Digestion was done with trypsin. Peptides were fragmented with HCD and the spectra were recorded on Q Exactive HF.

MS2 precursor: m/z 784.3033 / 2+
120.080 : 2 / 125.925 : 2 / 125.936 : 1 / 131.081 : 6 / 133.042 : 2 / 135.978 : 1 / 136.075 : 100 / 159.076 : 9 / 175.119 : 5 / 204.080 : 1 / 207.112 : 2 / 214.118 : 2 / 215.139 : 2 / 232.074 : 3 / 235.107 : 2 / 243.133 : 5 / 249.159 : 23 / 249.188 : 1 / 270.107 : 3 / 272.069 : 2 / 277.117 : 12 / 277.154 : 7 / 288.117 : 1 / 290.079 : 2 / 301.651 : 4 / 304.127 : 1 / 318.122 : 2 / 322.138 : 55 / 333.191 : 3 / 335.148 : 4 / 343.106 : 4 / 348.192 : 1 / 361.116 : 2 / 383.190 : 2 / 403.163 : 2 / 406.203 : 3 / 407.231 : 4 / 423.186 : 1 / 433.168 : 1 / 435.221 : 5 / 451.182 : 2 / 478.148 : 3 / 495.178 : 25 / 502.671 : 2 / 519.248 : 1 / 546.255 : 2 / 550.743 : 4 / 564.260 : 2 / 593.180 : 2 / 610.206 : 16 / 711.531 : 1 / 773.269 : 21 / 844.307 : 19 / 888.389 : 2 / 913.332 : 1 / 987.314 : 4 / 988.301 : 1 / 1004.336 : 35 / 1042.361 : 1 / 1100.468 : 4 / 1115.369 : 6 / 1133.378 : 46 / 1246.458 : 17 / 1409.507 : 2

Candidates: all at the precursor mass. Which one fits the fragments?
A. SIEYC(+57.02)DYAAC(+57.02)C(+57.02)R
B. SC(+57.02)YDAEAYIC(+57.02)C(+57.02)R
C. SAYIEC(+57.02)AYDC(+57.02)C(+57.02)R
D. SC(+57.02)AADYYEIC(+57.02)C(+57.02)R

SAYIEC(+57.02)AYDC(+57.02)C(+57.02)R, option C. How many b and y ions match? 3 for A, 3 for B, 15 for C and 3 for D.

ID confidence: 99%
Assigned peaks:
  175.119 y(1)
  335.148 y(2)
  495.178 y(3)
  610.206 y(4)
  773.269 y(5)
  844.307 y(6)
  1004.336 y(7)
  502.671 y(7) 2+
  1133.378 y(8)
  1246.458 y(9)
  1409.507 y(10)
  159.076 b(2)
  322.138 b(3)
  435.221 b(4)
  564.260 b(5)
  318.122 y(2)-NH3
  478.148 y(3)-NH3
  593.180 y(4)-NH3
  987.314 y(7)-NH3
  1115.369 y(8)-H2O
  304.127 b(3)-H2O
  546.255 b(5)-H2O
  131.081 a(2)
  407.231 a(4)
  204.080 int. C(+57.02)A-CO
  207.112 int. AY-CO
  215.139 int. IE-CO
  232.074 int. C(+57.02)A
  235.107 int. AY
  243.133 int. IE
  249.159 int. YI-CO
  272.069 int. EC(+57.02)-H2O
  277.154 int. YI
  290.079 int. EC(+57.02)
  343.106 int. EC(+57.02)A-H2O
  348.192 int. AYI
  361.116 int. EC(+57.02)A
  403.163 int. IEC(+57.02)
  133.042 C(cam) immonium
  136.075 Y immonium